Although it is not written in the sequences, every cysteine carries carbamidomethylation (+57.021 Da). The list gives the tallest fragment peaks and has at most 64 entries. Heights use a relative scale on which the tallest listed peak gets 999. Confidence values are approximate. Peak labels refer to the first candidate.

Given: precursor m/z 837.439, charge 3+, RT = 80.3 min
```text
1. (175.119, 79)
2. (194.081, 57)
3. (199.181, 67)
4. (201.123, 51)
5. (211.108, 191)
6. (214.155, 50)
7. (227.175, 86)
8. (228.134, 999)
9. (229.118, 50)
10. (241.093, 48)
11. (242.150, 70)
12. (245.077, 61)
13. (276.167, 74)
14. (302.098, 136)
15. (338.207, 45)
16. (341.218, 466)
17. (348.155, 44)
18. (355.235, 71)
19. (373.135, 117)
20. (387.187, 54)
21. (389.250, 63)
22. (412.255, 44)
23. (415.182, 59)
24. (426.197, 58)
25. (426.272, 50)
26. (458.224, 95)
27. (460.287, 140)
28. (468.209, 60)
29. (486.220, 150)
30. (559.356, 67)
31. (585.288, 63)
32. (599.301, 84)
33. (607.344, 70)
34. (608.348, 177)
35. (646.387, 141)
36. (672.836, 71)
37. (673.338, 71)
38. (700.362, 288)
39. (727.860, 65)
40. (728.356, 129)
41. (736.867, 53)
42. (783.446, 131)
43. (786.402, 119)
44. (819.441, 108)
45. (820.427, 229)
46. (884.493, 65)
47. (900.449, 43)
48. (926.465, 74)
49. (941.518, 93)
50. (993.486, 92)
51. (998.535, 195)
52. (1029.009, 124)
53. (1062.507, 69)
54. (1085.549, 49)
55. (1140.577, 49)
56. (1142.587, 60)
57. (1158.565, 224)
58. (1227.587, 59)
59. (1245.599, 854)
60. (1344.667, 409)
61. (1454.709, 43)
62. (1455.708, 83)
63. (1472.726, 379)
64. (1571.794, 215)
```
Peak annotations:
ion	m/z
y1	175.119
y2	276.167
y3	389.250
y4	460.287
y5	559.356
y6	646.387
y7	783.446
y8	884.493
y9	941.518
y10	998.535
y11	1158.565
y12	1245.599
y13	1344.667
y13^2	672.836
y14	1472.726
y14^2	736.867
y15	1571.794
y15^2	786.402
y17^2	900.449
y19^2	993.486
y20^2	1029.009
y21^2	1085.549
b2	228.134
b3	341.218
y12-H2O	1227.587
y14-H2O	1454.709
y14-NH3	1455.708
y14-H2O^2	727.860
y14-NH3^2	728.356
b2-NH3	211.108
LL-CO internal	199.181
DI-CO internal	201.123
QL-CO internal	214.155
LL internal	227.175
DI internal	229.118
QL internal	242.150
ED internal	245.077
GED internal	302.098
QLL internal	355.235
AGED internal	373.135
GEDI internal	415.182
QLLA internal	426.272
y13^2 13C	673.338
Hits:
1. VQLLAGEDIVQVSCGGTHSVALTR - confident
PTMs: only the fixed ones
Formula: C106H180N32O36S
Calculated monoisotopic mass: 2509.2959 Da
Precursor neutral mass: 2509.295 Da

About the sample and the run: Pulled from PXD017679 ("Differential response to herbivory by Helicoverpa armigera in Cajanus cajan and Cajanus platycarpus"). Sample organism: Cajanus cajan. The sample: material: leaf. The digest was prepared with trypsin. Run on Q Exactive HF.